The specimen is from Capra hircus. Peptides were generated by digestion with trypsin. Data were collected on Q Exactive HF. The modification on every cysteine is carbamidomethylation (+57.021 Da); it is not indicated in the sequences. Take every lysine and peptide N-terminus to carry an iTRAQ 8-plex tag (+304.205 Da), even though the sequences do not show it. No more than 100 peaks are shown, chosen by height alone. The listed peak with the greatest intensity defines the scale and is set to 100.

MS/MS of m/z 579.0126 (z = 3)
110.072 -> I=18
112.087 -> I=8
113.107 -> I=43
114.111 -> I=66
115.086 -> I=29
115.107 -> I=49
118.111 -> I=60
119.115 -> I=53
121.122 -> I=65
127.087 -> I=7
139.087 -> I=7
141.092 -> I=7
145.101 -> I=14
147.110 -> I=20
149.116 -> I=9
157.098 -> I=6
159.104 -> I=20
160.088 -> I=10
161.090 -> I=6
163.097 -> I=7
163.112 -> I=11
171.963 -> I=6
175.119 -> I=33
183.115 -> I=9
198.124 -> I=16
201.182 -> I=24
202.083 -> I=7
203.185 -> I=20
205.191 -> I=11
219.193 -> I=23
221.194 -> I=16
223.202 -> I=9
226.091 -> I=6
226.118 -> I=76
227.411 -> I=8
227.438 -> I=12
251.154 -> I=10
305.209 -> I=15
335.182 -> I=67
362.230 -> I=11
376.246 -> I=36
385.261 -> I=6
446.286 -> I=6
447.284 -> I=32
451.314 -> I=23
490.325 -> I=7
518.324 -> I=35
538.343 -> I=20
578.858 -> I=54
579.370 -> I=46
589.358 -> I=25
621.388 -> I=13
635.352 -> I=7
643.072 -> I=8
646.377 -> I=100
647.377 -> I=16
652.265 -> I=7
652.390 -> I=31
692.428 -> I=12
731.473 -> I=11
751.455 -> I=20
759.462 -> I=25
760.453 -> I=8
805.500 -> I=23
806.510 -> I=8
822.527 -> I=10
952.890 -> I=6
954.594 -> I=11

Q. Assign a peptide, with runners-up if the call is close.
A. AAAAGIPQVNSK [very strong, 99%]

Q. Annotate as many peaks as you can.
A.
451.314 y1
538.343 y2
652.390 y3
751.455 y4
376.246 b1
447.284 b2
518.324 b3
589.358 b4
646.377 b5
759.462 b6
490.325 a3
305.209 intact tag
113.107 tag reporter
114.111 tag reporter
115.107 tag reporter
118.111 tag reporter
119.115 tag reporter
121.122 tag reporter
647.377 b5 13C

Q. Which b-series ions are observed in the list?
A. b1, b2, b3, b4, b5 and b6.

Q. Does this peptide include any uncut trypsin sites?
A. Missed cleavages: none.

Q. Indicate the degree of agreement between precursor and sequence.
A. -5.2 ppm, based on a calculated m/z of 579.0156.

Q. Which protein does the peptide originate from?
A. Protein phosphatase 1 regulatory subunit 9B (PPP1R9B, A0A452G4Q4), residues 233 to 244; the same sequence is also encoded elsewhere (other genes: 1).